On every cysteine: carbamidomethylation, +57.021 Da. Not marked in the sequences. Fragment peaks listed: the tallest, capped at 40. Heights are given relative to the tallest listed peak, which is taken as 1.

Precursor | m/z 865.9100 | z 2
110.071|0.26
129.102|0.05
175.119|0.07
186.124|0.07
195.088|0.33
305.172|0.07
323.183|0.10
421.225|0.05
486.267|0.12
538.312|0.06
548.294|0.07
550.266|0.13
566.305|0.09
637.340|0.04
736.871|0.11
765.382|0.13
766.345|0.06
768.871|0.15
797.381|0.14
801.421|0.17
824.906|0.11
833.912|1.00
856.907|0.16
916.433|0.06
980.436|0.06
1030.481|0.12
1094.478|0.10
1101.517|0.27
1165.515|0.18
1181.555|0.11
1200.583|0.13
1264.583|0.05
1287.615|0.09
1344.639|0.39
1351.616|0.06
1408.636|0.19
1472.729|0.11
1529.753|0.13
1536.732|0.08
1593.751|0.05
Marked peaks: 175.119 [y1], 421.225 [y3], 550.266 [y4], 766.345 [y6], 980.436 [y8], 1094.478 [y9], 1165.515 [y10], 1264.583 [y11], 1351.616 [y12], 1408.636 [y13], 1536.732 [y14], 768.871 [y14(2+)], 1593.751 [y15], 797.381 [y15(2+)], 195.088 [b2], 323.183 [b3], 566.305 [b6], 637.340 [b7], 1181.555 [b12], 486.267 [y4-CH4SO], 801.421 [y7-CH4SO], 916.433 [y8-CH4SO], 1030.481 [y9-CH4SO], 1101.517 [y10-CH4SO], 1200.583 [y11-CH4SO], 1287.615 [y12-CH4SO], 1344.639 [y13-CH4SO], 1472.729 [y14-CH4SO], 736.871 [y14-CH4SO(2+)], 1529.753 [y15-CH4SO], 765.382 [y15-CH4SO(2+)], 305.172 [b3-H2O], 548.294 [b6-H2O], 538.312 [a6], 833.912 [p-CH4SO(2+)], 856.907 [p-H2O(2+)], 186.124 [int GK], 110.071 [imm H]
Candidate: HGKGSVANDVTDEM[+15.9949]VR (confidence 0.99)
PTMs: oxidation on M14
Molecular formula: C69H115N23O27S
Calculated mass: 1729.8053 Da
Precursor error: +0.1 ppm
Matched intensity: 97%
Bonds covered: 12 of 15

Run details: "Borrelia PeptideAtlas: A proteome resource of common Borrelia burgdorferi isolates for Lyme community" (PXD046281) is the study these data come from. The sample was taken from Borreliella burgdorferi.